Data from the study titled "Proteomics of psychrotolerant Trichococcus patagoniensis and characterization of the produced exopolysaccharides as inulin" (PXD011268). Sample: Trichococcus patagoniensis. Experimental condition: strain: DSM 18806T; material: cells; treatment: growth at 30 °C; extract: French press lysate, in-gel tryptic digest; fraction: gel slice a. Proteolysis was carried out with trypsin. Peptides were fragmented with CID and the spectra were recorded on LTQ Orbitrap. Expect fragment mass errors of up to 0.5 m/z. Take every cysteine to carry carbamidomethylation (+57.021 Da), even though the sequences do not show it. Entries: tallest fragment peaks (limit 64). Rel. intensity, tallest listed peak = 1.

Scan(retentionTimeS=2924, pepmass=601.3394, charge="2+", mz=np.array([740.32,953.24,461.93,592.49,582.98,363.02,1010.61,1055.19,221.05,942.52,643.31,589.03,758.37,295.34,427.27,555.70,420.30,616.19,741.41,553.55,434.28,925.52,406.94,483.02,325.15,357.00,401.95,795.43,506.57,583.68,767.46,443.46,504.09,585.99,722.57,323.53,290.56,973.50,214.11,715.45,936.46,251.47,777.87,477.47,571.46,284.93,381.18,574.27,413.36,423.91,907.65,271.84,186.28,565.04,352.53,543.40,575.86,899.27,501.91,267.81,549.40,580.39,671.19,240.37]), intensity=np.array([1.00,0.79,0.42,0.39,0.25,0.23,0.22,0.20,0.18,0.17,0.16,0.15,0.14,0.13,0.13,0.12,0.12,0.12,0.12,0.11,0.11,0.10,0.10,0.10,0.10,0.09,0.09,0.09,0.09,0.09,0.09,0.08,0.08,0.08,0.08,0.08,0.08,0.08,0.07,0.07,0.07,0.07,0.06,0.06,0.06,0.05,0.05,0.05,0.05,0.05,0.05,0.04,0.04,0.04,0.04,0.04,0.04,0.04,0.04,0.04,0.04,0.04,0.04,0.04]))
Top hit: TFNVGYLFLK
Match probability: 0.99
Other contenders: nothing close
Calculated monoisotopic mass: 1200.6543 Da
Precursor error: +8.3 ppm
Matched intensity: 44%
Bond coverage: 5 of 9
Protein: Transposase (C8U37_1391, A0A2T5I6U8)
Location: 89-98
Stretches of unproven order: T1-F2, G5-L7, F8-L9
Annotation: 221.05 -> a2 | 363.02 -> b3 | 406.94 -> y3 | 420.30 -> y7++ | 461.93 -> b4 | 592.49 -> prec-H2O++ | 740.32 -> y6 | 741.41 -> y6 13C | 953.24 -> y8 | 1055.19 -> b9